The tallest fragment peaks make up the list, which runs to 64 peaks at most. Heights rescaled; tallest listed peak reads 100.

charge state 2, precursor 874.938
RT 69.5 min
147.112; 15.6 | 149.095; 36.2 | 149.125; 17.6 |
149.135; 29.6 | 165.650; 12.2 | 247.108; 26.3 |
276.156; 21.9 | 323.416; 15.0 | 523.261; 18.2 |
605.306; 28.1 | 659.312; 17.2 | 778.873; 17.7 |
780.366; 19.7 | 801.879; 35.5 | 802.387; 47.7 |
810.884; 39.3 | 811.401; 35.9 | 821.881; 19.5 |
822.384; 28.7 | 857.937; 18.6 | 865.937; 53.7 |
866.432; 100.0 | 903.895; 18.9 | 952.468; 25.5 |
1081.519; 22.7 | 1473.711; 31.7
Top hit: [-17.0265]-QVLSEKEYREEVEK, probable
Elemental formula: C76H121N19O28
Monoisotopic mass: 1747.8628 Da
Explained intensity: 53%
Observed mass: 1747.861 Da
Stretches of unproven order: Q1-E5, Y8-V12
Peaks accounted for: 147.112 (y1), 276.156 (y2), 952.468 (y7), 1081.519 (y8), 605.306 (y9++), 1473.711 (b12), 801.879 (b13++), 780.366 (b7-NH3), 865.937 (precursor-H2O++), 866.432 (precursor-NH3++), 802.387 (b13++ isotope)

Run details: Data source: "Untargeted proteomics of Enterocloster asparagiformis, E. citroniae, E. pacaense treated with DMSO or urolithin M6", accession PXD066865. Study of urolithin metabolism by gut Enterocloster species. Cultures of E. asparagiformis, E. citroniae and E. pacaense were treated with urolithin M6 or DMSO vehicle, and untargeted proteomics was used to find proteins induced by the urolithin, leading to a 10-hydroxy urolithin dehydroxylase operon (uxd). The sample: material: cell lysate; treatment: vehicle (DMSO); time: 4 h. The digestion used trypsin. Measurements were performed with Orbitrap Fusion as the instrument.